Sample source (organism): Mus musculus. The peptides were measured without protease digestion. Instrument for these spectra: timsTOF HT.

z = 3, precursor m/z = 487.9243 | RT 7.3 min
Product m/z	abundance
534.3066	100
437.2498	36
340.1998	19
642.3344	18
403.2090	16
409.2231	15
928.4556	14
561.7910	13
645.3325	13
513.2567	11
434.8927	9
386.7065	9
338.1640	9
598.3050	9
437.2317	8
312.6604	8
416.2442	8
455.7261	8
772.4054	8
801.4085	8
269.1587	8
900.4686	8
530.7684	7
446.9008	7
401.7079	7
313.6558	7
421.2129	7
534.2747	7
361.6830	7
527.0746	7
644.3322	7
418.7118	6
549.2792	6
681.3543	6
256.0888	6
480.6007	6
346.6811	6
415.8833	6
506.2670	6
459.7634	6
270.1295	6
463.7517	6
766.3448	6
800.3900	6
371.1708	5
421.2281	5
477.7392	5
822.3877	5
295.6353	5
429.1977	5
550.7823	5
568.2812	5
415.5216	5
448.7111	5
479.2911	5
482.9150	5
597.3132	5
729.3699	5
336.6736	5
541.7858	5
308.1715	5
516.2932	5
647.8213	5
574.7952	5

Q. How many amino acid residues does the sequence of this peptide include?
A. Residues: 14.

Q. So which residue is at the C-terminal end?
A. Leucine or isoleucine, written L/I.

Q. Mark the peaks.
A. y2 +HL (269.1587); y3 +A (340.1998); y4 +P (437.2498); y5 +P (534.3066); b6 (642.3344); b7 +S (729.3699); b8 +A (800.3900); b9 +Q (928.4556); b10^2+ +P (513.2567); b11^2+ +P (561.7910); b12^2+ +A (597.3132); y6-NH3 (645.3325); y8-H2O^2+ (401.7079); b6-H2O^2+ (312.6604); b9-H2O^2+ (455.7261); a8 (772.4054); a9 (900.4686); int PPAH (403.2090)

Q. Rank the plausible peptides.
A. GQGRKDSAQPPAHL
ID confidence: 99%
Competing matches: none

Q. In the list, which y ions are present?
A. y2, y3, y4 and y5.